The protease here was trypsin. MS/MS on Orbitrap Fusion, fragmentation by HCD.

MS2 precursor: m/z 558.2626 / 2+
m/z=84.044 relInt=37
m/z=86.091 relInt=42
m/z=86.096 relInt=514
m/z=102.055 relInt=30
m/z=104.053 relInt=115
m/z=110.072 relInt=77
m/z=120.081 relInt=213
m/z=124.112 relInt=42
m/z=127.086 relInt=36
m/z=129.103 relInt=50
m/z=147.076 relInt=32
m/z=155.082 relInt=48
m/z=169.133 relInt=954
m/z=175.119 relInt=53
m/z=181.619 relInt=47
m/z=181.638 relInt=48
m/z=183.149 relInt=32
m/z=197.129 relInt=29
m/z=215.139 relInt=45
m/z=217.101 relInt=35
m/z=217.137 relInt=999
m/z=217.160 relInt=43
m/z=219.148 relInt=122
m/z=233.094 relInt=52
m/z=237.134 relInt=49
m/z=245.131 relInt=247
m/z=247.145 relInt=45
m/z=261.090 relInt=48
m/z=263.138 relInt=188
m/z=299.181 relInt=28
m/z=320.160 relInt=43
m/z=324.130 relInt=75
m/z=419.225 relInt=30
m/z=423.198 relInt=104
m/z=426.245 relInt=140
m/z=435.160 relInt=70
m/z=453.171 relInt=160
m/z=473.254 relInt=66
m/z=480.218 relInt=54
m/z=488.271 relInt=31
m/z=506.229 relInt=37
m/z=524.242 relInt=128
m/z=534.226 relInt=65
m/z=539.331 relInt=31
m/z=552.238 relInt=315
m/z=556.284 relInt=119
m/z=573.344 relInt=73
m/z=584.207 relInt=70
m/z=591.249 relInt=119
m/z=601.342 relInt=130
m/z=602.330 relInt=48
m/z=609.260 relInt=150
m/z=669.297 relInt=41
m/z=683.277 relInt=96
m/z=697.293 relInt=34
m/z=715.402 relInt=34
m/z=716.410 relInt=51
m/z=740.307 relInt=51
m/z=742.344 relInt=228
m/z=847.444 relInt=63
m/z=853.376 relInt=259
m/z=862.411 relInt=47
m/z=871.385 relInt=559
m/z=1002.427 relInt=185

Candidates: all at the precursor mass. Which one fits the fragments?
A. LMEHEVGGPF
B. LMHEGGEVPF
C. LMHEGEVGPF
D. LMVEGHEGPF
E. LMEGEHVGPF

Candidate E, LMEGEHVGPF.

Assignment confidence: secure
Interpreted peaks: [(84.044, "Imm-E-H2O"), (86.096, "Imm-L/I"), (102.055, "Imm-E"), (104.053, "Imm-M"), (110.072, "Imm-H"), (120.081, "Imm-F"), (127.086, "internal GP-CO"), (155.082, "internal GP"), (217.137, "a2+"), (233.094, "internal ME-CO"), (237.134, "internal HV"), (245.131, "b2+"), (261.090, "internal ME"), (263.138, "y2+"), (320.160, "y3+"), (324.130, "internal GEH"), (419.225, "y4+"), (423.198, "internal GEHV"), (453.171, "internal EGEH"), (556.284, "y5+"), (669.297, "a6+"), (697.293, "b6+"), (742.344, "y7+"), (853.376, "b8+"), (871.385, "y8+"), (1002.427, "y9+")]